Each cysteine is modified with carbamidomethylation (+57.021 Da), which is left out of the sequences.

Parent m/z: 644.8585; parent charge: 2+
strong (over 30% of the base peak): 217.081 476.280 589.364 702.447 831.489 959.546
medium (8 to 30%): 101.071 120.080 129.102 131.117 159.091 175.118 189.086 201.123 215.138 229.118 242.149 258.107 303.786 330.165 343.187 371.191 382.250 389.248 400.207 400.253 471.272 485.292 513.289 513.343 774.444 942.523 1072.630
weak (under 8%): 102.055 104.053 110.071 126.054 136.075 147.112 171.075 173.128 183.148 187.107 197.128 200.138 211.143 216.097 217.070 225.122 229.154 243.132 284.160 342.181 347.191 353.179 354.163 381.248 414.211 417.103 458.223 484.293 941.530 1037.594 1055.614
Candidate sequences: {"SELQEILSTIR": 0.99}
Chemical formula: C55H97N15O20
Calculated mass: 1287.7034 Da
Mass error: -0.8 ppm
Matched intensity: 69%
Bonds covered: 8 of 10
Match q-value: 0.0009
Source protein: Nucleoprotein TPR-like isoform X1 (LOC116308293, A0A6P8J3F4)
Residues: 89-99
Specificity: one end was not made by the enzyme
Order taken from the database: S1-E2, T9-I10
Assigned peaks: 101.071: immonium Q | 102.055: immonium E | 173.128: internal LS-CO | 175.118: y1 | 189.086: a2 | 197.128: internal TI-H2O | 201.123: internal LS | 215.138: internal TI | 217.081: b2 | 225.122: internal EL-H2O | 242.149: internal LQ | 243.132: internal EL | 258.107: internal QE | 330.165: b3 | 353.179: internal ELQ-H2O | 371.191: internal ELQ | 389.248: y3 | 458.223: b4 | 471.272: y8-H2O++ | 476.280: y4 | 589.364: y5 | 702.447: y6 | 831.489: y7 | 941.530: y8-H2O | 942.523: y8-NH3 | 959.546: y8 | 1072.630: y9

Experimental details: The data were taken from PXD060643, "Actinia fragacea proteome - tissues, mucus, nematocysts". Sample from Actinia fragacea. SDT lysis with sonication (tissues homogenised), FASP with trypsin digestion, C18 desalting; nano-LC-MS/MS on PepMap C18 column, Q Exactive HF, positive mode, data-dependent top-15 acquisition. Sample details: extract: SDT buffer protein extract, trypsin digest. Proteolysis: trypsin. Instrument used: Q Exactive HF. Fragmentation used: HCD.